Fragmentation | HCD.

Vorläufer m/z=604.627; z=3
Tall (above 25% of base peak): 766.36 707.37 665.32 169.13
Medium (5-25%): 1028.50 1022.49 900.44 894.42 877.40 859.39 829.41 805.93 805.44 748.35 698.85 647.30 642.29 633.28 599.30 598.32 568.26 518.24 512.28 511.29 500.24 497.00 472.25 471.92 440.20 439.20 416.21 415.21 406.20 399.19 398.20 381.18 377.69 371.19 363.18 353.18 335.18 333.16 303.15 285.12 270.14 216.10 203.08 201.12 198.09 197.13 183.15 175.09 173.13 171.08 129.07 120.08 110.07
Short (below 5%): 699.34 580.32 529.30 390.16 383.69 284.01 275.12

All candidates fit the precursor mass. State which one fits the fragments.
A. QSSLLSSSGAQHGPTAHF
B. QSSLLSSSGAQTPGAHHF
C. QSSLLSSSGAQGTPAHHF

B

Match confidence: 99%
Peak annotations:
| m/z | ion |
|---|---|
| 303.15 | y2 |
| 440.20 | y3 |
| 568.26 | y5 |
| 665.32 | y6 |
| 333.16 | y6++ |
| 766.36 | y7 |
| 383.69 | y7++ |
| 894.42 | y8 |
| 1022.49 | y10 |
| 642.29 | y13++ |
| 216.10 | b2 |
| 416.21 | b4 |
| 529.30 | b5 |
| 748.35 | y7-H2O |
| 877.40 | y8-NH3 |
| 439.20 | y8-NH3++ |
| 633.28 | y13-H2O++ |
| 198.09 | b2-H2O |
| 285.12 | b3-H2O |
| 398.20 | b4-H2O |
| 399.19 | b4-NH3 |
| 511.29 | b5-H2O |
| 598.32 | b6-H2O |
| 599.30 | b6-NH3 |
| 829.41 | b9-H2O |
| 900.44 | b10-H2O |
| 1028.50 | b11-H2O |
| 129.07 | internal-GA |
| 173.13 | internal-SL-CO |
| 201.12 | internal-SL |
| 275.12 | internal-HH |
| 363.18 | internal-PGAH |
| 500.24 | internal-PGAHH |
| 110.07 | immonium H |
| 120.08 | immonium F |